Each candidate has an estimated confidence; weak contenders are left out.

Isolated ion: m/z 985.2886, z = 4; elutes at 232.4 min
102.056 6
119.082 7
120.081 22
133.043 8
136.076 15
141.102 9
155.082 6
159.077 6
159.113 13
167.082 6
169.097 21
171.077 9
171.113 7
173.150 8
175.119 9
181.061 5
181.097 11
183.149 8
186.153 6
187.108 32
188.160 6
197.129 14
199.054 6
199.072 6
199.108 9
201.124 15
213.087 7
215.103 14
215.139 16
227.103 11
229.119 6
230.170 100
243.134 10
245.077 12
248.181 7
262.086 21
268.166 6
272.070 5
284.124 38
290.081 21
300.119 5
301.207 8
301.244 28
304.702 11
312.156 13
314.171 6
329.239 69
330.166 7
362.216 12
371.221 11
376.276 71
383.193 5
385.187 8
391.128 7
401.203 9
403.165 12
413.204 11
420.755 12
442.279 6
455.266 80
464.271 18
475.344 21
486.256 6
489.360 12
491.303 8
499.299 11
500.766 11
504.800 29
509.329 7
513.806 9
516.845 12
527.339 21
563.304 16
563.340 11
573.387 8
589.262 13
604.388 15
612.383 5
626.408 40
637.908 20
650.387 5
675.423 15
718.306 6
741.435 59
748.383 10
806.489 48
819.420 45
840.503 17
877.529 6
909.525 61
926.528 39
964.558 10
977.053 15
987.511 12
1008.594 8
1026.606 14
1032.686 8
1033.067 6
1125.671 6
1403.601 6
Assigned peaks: 102.056 is E immonium | 133.043 is C(cam) immonium | 136.076 is Y immonium | 230.170 is intact tag | 301.244 is a1 | 312.156 is int. DLT-18 | 314.171 is int. VDV | 329.239 is b1 | 330.166 is int. DLT | 376.276 is y1 | 391.128 is int. TC(cam)E | 401.203 is int. VDVS | 403.165 is int. C(cam)EL | 413.204 is int. PTVD | 475.344 is y2 | 509.329 is b3-18 | 516.845 is y5^2 | 527.339 is b3 | 573.387 is y6^2 | 604.388 is y3 | 626.408 is b4 | 637.908 is y7^2 | 675.423 is y4 | 741.435 is b5 | 840.503 is b6 | 909.525 is b7-18 | 926.528 is y12^2 | 977.053 is y13^2 | 1008.594 is b8-18 | 1026.606 is b8 | 1032.686 is y5 | 1033.067 is y14-17^2 | 1125.671 is b9
Peptide: (tmt)-VPTVDVSVVDLTC(cam)ELETPTTYDEIK(tmt)AEVK(tmt) (near certain)
Modified residues: a TMT 6/10/11-plex tag on the N-terminus, carbamidomethylation on C13, a TMT 6/10/11-plex tag on K25 and a TMT 6/10/11-plex tag on K29 | Elemental formula: C166[13C]12H292N35[15N]3O58S | Calculated monoisotopic mass: 3937.1102 Da | Mass error: +3.8 ppm | Protein match: Glyceraldehyde 3-phosphate dehydrogenase NAD(P) binding domain-containing protein (EMIHUDRAFT_421124, R1F431) | Neutral mass: 3937.125 Da | Residues whose order the peaks leave open: P2-T3, S7-V8, D10-E16, P18-D22

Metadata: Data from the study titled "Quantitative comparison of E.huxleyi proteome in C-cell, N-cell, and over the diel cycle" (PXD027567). Taxon: Emiliania huxleyi. Protein cleavage by trypsin. Data were collected with HCD fragmentation on Q Exactive HF.